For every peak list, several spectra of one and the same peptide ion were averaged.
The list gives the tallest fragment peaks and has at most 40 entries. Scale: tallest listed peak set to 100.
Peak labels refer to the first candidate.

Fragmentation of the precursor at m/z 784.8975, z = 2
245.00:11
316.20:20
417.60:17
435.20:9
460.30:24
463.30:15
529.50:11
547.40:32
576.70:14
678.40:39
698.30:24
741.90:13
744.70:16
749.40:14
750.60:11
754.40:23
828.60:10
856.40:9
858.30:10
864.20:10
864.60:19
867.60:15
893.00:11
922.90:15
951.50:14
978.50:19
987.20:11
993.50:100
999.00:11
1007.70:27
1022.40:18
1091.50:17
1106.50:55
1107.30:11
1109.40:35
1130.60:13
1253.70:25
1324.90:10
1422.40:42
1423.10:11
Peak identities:
  460.30 y4
  547.40 y5
  678.40 y6
  864.60 y8
  993.50 y9
  1106.50 y10
  1253.70 y11
  1324.90 y12
  245.00 b2
  316.20 b3
  463.30 b4
  1022.40 b9
  1109.40 b10
  1422.40 b13
  1091.50 b10-H2O
  435.20 a4
  1107.30 y10 iso1
Peptide call: DEAFIESVMSSLLK [0.99]
Elemental formula: C69H113N15O24S | Calculated monoisotopic mass: 1567.7804 Da | Share of listed intensity explained: 59% | Protein match: Cleavage factor two protein 2 (cft2, O74740) | Position in protein: 208-221 | Order not fixed by the main ion series: D1-E2, S7-V8, S11-L13

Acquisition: organism=Schizosaccharomyces pombe. Fragmentation | CID. The fragment scans are low resolution (about ±0.5 m/z).